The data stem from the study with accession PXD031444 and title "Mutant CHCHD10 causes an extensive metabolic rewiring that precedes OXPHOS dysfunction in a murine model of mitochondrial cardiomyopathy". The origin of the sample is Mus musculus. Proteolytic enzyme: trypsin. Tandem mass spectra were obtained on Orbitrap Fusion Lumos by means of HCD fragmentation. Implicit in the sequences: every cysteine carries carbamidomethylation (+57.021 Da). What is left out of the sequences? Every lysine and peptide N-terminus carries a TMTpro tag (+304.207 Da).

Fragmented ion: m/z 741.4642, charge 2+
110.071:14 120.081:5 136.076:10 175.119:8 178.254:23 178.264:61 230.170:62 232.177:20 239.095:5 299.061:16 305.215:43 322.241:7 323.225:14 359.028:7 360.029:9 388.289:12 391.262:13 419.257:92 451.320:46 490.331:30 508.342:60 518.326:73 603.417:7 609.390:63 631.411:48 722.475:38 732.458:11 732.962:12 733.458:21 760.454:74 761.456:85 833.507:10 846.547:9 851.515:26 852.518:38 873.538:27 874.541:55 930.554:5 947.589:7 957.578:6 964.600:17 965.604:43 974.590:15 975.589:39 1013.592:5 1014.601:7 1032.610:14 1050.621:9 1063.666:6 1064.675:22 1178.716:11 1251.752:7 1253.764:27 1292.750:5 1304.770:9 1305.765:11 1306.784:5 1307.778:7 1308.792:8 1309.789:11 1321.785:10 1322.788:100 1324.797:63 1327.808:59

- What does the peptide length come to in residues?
  Residues: 8.

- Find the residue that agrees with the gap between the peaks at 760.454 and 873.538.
  For a gap of 113.084, the match is leucine or isoleucine (L/I), with residue mass 113.084.

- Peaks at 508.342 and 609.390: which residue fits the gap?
  The residue mass of threonine (T) is 101.048, which matches the gap of 101.048.

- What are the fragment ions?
  y1 +K	451.320
y2 +G	508.342
y3 +T	609.390
y4 +L	722.475
y5 +E	851.515
y6 +L	964.600
y7 +V	1063.666
b1 +N	419.257
b2 +V	518.326
b3 +L	631.411
b4 +E	760.454
b5 +L	873.538
b6 +T	974.590
y5-H2O	833.507
b7-H2O	1013.592
a1	391.262
a2	490.331
a3	603.417
parent-H2O^2	732.458
cleaved tag	305.215
parent-H2O^2+i	732.962
parent-H2O^2+2i	733.458

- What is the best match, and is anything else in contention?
  #1 NVLELTGK - 0.99

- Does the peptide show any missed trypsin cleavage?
  No site was missed.

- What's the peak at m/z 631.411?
  m/z 631.411, ion b3, the first 3 residues (NVL), charge 1+.

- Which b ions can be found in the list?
  b1, b2, b3, b4, b5 and b6.

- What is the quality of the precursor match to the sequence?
  Calculation gives m/z 741.4628, hence an error of +1.9 ppm.